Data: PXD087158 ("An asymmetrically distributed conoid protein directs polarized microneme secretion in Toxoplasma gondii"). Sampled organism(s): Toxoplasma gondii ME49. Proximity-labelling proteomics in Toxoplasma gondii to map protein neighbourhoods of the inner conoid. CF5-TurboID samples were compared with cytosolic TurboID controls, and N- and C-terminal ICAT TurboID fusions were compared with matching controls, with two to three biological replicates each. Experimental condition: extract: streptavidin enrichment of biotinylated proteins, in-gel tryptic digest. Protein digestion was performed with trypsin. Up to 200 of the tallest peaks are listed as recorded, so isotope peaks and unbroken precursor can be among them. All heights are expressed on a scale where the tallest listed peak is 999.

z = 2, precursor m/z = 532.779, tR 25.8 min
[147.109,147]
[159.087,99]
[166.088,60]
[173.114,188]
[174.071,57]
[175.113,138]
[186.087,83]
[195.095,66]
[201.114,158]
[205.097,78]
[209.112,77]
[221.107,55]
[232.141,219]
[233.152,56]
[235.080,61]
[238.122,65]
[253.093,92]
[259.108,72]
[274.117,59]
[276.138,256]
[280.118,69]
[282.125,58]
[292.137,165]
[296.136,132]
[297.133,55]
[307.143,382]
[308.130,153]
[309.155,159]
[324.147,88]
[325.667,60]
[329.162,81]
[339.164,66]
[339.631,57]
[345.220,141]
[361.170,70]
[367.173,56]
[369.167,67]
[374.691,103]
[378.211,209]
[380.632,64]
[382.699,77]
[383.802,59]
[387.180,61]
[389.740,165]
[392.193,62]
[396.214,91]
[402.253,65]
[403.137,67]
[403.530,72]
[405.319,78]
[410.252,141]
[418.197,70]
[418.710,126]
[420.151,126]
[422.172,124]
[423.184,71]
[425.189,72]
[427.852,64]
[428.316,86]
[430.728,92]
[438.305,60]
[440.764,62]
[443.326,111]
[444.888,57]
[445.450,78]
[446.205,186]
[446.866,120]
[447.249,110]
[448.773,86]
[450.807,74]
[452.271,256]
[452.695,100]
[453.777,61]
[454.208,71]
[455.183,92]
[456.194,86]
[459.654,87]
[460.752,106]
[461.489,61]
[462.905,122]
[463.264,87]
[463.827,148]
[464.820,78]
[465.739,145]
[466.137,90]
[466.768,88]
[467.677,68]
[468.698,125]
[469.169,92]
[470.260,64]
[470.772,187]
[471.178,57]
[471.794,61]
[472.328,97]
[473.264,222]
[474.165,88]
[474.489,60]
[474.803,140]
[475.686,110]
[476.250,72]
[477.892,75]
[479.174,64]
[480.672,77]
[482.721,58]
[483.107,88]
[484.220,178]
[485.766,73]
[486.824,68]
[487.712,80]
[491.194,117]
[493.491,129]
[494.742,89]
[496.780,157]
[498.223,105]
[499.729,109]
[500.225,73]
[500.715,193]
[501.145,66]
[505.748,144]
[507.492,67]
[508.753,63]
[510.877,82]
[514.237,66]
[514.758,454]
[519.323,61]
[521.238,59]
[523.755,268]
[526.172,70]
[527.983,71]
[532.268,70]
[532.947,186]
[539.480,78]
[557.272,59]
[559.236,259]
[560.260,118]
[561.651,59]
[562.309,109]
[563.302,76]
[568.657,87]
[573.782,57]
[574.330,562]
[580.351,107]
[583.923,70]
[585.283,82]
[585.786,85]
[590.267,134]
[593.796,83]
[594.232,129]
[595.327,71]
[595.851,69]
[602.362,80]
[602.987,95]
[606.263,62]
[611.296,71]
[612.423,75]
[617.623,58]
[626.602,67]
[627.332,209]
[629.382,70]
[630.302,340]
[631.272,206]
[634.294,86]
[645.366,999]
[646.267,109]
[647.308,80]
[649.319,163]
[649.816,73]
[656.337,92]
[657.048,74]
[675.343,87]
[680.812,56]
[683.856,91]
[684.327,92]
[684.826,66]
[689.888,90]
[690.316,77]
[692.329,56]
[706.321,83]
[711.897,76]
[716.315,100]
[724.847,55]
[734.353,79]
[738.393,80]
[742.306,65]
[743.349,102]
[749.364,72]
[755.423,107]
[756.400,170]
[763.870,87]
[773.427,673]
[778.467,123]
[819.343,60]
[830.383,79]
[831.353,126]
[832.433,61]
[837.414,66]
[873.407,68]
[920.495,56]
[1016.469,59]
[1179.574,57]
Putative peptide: SGFQATQLGR
Match probability: 0.99
Next best: none found
PTMs: none
Molecular formula: C45H73N15O15
Calculated monoisotopic mass: 1063.5411 Da
Bond coverage: 6 of 9
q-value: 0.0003
Protein match: deoxyhypusine synthase (TGME49_235620, A0A125YU47)
Observed mass: 1063.543 Da
Order not fixed by the main ion series: S1-G2, T6-Q7, G9-R10
Marked peaks: 232.141 = y2, 274.117 = b3-H2O, 345.220 = y3, 378.211 = y7-H2O++, 460.752 = y8++, 574.330 = y5, 645.366 = y6, 755.423 = y7-H2O, 756.400 = y7-NH3, 773.427 = y7, 873.407 = b9-NH3, 920.495 = y8